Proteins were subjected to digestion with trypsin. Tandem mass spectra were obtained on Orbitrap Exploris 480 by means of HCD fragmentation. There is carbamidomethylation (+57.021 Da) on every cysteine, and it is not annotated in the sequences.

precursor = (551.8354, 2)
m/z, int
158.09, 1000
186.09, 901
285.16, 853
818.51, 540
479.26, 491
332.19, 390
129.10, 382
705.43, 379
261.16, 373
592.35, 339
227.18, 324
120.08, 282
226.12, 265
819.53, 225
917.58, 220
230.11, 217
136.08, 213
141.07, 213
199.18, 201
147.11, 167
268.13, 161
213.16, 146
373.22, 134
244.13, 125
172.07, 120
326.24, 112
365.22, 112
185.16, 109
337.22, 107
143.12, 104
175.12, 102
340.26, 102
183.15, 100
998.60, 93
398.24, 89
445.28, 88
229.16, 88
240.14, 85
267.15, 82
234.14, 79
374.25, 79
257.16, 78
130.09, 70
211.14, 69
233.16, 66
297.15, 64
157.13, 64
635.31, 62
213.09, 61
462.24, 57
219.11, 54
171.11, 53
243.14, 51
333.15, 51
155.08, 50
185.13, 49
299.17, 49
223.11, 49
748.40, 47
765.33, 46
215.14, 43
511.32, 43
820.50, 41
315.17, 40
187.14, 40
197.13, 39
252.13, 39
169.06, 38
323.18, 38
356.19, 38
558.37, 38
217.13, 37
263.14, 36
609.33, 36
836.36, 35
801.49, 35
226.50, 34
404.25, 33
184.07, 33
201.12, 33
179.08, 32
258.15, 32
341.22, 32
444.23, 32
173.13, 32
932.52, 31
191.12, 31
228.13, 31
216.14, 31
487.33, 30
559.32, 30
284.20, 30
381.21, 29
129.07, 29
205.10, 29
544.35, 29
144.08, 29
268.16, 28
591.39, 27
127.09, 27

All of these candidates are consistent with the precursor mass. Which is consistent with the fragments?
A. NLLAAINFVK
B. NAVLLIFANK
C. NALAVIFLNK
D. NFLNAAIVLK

The peptide is NAVLLIFANK (B). Matching b and y ions: 3 for A, 12 for B, 6 for C and 1 for D.

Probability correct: 0.99
Peaks accounted for: 120.08 -> imm(F); 129.10 -> y1-H2O; 130.09 -> y1-NH3; 143.12 -> int AV-CO; 147.11 -> y1; 158.09 -> a2; 169.06 -> b2-NH3; 171.11 -> int AV; 185.16 -> int VL-CO; 186.09 -> b2; 191.12 -> int FA-CO; 199.18 -> int LL-CO; 213.16 -> int VL; 219.11 -> int FA; 227.18 -> int LL; 243.14 -> y2-H2O; 244.13 -> y2-NH3; 257.16 -> a3; 261.16 -> y2; 267.15 -> b3-H2O; 268.13 -> b3-NH3; 284.20 -> int AVL; 285.16 -> b3; 315.17 -> y3-NH3; 326.24 -> int VLL; 332.19 -> y3; 333.15 -> int FAN; 340.26 -> int LLI; 374.25 -> int LIF; 381.21 -> b4-NH3; 398.24 -> b4; 445.28 -> int LIFA; 479.26 -> y4; 487.33 -> int LLIF; 511.32 -> b5; 592.35 -> y5; 705.43 -> y6; 801.49 -> y7-NH3; 818.51 -> y7; 917.58 -> y8